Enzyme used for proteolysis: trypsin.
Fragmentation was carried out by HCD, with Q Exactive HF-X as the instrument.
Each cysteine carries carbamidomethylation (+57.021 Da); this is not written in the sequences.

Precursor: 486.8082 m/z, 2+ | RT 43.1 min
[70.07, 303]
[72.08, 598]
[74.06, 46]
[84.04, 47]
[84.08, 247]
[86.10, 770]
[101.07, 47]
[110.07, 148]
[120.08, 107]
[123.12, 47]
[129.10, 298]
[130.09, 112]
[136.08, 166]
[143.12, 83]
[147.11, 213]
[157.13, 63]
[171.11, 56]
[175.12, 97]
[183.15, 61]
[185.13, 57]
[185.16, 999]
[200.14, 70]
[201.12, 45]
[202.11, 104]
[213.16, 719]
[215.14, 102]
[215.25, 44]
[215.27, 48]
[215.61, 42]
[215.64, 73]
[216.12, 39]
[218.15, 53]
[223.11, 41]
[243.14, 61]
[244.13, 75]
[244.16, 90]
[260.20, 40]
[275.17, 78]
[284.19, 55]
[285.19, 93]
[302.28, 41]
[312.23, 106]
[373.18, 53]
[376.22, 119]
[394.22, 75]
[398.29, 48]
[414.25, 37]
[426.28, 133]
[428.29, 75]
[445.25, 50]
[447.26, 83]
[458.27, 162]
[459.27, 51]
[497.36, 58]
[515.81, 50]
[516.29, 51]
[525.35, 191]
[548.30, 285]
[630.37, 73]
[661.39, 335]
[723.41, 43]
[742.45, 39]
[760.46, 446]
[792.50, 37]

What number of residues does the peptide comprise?
Number of residues: 10.

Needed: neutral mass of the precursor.
971.602 Da, obtained as 2 × (m/z − 1.00728).

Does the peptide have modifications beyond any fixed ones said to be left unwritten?
No, none to report.

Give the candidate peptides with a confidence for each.
1. VLVITATGAK (confidence 99%)

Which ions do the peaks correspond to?
147.11 = y1, 218.15 = y2, 275.17 = y3, 376.22 = y4, 447.26 = y5, 548.30 = y6, 661.39 = y7, 760.46 = y8, 213.16 = b2, 312.23 = b3, 129.10 = y1-H2O, 130.09 = y1-NH3, 200.14 = y2-H2O, 201.12 = y2-NH3, 742.45 = y8-H2O, 185.16 = a2, 215.14 = internal-IT, 72.08 = immonium V, 74.06 = immonium T, 84.08 = immonium K-NH3, 86.10 = immonium L/I

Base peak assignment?
That peak, m/z 185.16, is a2: the first 2 residues (VL), charge 1+, minus CO.

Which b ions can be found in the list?
b2 and b3.